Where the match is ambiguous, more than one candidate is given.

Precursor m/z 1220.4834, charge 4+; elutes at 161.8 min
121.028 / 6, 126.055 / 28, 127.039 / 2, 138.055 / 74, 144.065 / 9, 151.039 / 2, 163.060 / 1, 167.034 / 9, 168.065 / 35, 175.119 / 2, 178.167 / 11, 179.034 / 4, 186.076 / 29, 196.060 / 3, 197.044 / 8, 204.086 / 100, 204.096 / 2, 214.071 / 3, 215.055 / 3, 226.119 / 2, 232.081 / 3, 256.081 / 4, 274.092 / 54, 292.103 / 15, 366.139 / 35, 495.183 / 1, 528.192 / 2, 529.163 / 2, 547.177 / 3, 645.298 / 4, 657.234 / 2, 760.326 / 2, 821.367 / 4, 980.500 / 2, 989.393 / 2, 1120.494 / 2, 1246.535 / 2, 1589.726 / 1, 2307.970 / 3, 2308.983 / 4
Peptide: unassigned
Precursor neutral mass: 4877.904 Da

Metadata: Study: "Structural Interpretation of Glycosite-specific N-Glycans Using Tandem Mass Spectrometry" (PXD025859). Conditions of this sample: organism: Mus musculus; material: brain; treatment: untreated; extract: C18 desalting, MAX then HILIC glycopeptide enrichment. Digestion: trypsin. Recorded with HCD fragmentation (instrument: Orbitrap Fusion Lumos).